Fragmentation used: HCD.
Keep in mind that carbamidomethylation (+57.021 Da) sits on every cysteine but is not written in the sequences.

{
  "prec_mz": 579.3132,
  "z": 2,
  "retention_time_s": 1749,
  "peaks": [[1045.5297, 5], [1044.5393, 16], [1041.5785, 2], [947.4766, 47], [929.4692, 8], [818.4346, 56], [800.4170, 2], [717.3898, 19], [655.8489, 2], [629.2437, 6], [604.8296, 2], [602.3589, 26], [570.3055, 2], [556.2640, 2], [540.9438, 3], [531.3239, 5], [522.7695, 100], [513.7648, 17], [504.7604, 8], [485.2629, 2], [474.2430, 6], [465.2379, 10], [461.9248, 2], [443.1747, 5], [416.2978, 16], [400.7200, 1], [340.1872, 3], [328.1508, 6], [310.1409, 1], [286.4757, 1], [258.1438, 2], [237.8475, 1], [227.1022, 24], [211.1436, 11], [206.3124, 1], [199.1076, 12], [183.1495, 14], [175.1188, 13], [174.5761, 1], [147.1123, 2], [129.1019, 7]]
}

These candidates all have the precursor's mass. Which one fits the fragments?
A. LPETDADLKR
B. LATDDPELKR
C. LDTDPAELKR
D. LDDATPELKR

Candidate A, LPETDADLKR.

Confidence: 99%
Peak identities:
m/z 175.1188: y1
m/z 416.2978: y3
m/z 531.3239: y4
m/z 602.3589: y5
m/z 717.3898: y6
m/z 818.4346: y7
m/z 947.4766: y8
m/z 474.2430: y8++
m/z 1044.5393: y9
m/z 522.7695: y9++
m/z 211.1436: b2
m/z 340.1872: b3
m/z 556.2640: b5
m/z 800.4170: y7-H2O
m/z 400.7200: y7-H2O++
m/z 929.4692: y8-H2O
m/z 465.2379: y8-H2O++
m/z 513.7648: y9-H2O++
m/z 183.1495: a2
m/z 570.3055: p-H2O++
m/z 199.1076: PE-CO internal
m/z 227.1022: PE internal
m/z 310.1409: PET-H2O internal
m/z 328.1508: PET internal
m/z 443.1747: PETD internal
m/z 629.2437: PETDAD internal